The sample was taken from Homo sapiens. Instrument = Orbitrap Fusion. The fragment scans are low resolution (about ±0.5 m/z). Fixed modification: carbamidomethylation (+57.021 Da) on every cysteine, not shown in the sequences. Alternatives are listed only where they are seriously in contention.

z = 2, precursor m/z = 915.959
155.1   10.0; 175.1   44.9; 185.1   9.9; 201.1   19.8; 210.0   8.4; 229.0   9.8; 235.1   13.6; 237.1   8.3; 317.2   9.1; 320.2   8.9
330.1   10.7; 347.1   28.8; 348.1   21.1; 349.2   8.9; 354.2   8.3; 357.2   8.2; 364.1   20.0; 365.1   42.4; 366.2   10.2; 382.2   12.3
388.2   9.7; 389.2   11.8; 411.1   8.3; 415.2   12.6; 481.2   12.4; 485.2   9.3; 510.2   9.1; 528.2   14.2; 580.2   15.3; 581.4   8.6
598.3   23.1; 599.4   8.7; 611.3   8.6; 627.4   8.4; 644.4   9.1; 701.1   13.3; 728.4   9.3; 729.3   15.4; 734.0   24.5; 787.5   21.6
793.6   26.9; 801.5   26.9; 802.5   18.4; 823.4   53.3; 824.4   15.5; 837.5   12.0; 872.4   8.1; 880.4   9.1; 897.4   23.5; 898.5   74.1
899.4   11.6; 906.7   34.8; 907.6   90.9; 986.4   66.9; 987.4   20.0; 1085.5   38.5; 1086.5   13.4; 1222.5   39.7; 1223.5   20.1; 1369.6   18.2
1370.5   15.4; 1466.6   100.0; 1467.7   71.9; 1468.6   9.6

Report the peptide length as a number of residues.
The peptide has 15 residues.

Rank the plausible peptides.
QVHPFHVYPQPGMQR(+10.01) (confidence 0.99)

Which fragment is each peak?
185.1 [y_1], 210.0 [b_2-H2O], 347.1 [b_3-H2O], 365.1 [b_3], 366.2 [b_3+i], 580.2 [y_5-H2O], 598.3 [y_5], 599.4 [y_5+i], 728.4 [b_6-H2O], 729.3 [b_6-NH3], 734.0 [y_12²⁺], 823.4 [y_7], 824.4 [y_7+i], 906.7 [p-H2O²⁺], 986.4 [y_8], 987.4 [y_8+i], 1085.5 [y_9], 1086.5 [y_9+i], 1222.5 [y_10], 1223.5 [y_10+i], 1369.6 [y_11 or b_12-H2O], 1466.6 [y_12], 1467.7 [y_12+i]

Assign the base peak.
The peak at m/z 1466.6 is y_12: the last 12 residues (PFHVYPQPGMQR), charge 1+.

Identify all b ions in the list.
b3.

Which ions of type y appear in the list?
y1, y5, y7, y8, y9, y10 and y12.